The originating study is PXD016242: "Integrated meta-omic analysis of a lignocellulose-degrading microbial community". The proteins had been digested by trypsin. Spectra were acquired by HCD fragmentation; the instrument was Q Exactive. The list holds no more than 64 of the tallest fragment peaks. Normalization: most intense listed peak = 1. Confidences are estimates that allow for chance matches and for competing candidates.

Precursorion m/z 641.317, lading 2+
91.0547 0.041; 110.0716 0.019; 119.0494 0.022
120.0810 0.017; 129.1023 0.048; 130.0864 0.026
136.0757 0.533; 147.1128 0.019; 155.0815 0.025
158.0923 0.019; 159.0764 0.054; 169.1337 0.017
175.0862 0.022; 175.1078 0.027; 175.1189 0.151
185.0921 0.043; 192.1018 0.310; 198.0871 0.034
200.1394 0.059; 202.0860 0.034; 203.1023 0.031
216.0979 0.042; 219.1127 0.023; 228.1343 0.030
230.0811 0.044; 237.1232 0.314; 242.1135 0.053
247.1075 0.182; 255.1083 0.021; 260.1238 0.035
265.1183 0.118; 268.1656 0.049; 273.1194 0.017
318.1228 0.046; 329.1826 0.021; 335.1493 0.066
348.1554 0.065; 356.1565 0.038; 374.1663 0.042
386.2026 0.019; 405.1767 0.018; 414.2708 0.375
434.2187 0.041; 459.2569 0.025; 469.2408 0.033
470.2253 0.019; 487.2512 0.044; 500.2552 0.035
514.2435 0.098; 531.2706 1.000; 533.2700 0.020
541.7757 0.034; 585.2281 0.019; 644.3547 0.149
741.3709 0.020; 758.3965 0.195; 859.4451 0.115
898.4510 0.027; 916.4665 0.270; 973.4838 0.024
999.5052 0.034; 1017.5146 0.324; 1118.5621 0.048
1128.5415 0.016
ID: YTTGTNIPVC(cam)R, 0.99
Modifications: carbamidomethylation on C10 | Calculated mass: 1280.6183 Da | Matched intensity: 76% | Bonds covered: 10 of 10 | Taxon: Thermoclostridium stercorarium | Residues whose order the peaks leave open: none
Fragment annotation:
y1 175.12
y2 335.15
y3 434.22
y4 531.27
y5 644.35
y6 758.40
y7 859.45
y8 916.47
y9 1017.51
y10 1118.56
b2 265.12
y1-NH3 158.09
y2-NH3 318.12
y4-NH3 514.24
y6-NH3 741.37
y8-H2O 898.45
y9-H2O 999.51
y9-H2O(2+) 500.26
b2-H2O 247.11
b3-H2O 348.16
b4-H2O 405.18
a2 237.12
int TG 159.08
int TT-CO 175.11
int TT-H2O 185.09
int TN-H2O 198.09
int NI-CO 200.14
int TT 203.10
int TN 216.10
int NI 228.13
int TTG-H2O 242.11
int GTN-H2O 255.11
int TTG 260.12
int GTN 273.12
int TNI 329.18
int TGTN 374.17
int GTNI 386.20
immonium Y 136.08